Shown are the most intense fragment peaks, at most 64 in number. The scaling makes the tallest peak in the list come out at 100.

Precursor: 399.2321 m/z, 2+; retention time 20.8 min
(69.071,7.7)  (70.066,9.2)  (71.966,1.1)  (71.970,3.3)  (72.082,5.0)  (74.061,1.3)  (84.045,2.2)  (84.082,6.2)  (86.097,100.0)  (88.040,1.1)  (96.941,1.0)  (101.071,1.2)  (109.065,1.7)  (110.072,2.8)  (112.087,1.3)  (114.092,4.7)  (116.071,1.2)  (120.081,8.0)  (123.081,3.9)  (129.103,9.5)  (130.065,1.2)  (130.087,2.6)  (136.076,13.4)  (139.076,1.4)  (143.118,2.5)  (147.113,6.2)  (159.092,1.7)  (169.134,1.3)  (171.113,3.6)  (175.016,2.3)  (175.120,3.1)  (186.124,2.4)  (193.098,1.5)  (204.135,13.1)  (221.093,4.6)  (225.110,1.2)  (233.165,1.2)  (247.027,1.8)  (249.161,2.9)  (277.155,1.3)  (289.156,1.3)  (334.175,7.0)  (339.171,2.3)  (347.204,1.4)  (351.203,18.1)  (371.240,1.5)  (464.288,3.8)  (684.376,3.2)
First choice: IGYIFGK (almost certain)
Calculated mass: 796.4483 Da
Precursor error: +1.7 ppm
Cleavages seen: 6 of 6
From protein: ATP synthase subunit c (atpE, A0A0K2GHY7)
Protein positions: 15-21
Species: Nitrospira moscoviensis
Observed mass: 796.450 Da
Order not fixed by the main ion series: none
Fragment matches: 84.08 = K-17 immonium; 86.10 = L/I immonium; 120.08 = F immonium; 129.10 = y1-18; 130.09 = y1-17; 136.08 = Y immonium; 143.12 = a2; 147.11 = y1; 171.11 = b2; 186.12 = y2-18; 193.10 = internal GY-28; 204.14 = y2; 221.09 = internal GY; 249.16 = internal YI-28; 277.16 = internal YI; 334.18 = b3; 351.20 = y3; 464.29 = y4; 684.38 = y6

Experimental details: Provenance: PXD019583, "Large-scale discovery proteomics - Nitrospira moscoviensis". The material is from Nitrospira moscoviensis. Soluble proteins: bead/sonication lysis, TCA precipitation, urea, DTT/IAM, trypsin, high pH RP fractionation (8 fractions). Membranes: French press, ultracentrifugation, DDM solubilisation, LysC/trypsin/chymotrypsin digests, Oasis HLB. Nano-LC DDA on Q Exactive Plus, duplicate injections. Protein digestion was performed with trypsin.